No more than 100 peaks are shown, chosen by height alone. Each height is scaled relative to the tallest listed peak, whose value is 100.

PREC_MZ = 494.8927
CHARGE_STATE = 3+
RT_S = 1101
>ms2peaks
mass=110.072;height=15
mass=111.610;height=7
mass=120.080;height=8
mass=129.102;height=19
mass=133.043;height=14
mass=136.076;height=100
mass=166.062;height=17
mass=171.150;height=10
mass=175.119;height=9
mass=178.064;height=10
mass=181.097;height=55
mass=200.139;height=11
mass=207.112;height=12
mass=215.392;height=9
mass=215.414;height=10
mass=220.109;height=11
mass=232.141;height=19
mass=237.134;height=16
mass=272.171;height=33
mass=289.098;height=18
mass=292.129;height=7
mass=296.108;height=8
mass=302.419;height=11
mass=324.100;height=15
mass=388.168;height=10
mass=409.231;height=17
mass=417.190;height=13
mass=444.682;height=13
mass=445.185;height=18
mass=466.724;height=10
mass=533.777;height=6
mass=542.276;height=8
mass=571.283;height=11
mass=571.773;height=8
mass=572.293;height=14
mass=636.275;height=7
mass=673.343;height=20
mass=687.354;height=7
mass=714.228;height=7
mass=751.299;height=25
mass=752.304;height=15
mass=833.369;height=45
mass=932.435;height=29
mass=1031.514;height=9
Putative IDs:
1. YC[Carbamidomethyl]QVVC[Carbamidomethyl]TYHPR: firm, 99%
Modified residues: carbamidomethylation on C2 and carbamidomethylation on C6; Chemical formula: C64H95N19O18S2; Theoretical neutral mass: 1481.6544 Da; Mass error: +1.3 ppm; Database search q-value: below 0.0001; From protein: Coagulation factor XI (F11, P03951); Protein positions: 45-55; Taxon: Homo sapiens
Peak identities: 175.119 [y1] | 272.171 [y2] | 409.231 [y3] | 572.293 [y4] | 673.343 [y5] | 833.369 [y6] | 417.190 [y6++] | 932.435 [y7] | 466.724 [y7++] | 1031.514 [y8] | 324.100 [b2] | 571.283 [y9-H2O++] | 571.773 [y9-NH3++] | 296.108 [a2] | 289.098 [int C[Carbamidomethyl]Q] | 110.072 [H immonium] | 133.043 [C(cam) immonium] | 136.076 [Y immonium]

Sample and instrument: Material from Homo sapiens was analysed. Sample details: material: synovial fluid; clinical group: knee osteoarthritis. Peptides were produced with trypsin as the protease. Peptides were fragmented with HCD and the spectra were recorded on Q Exactive HF-X.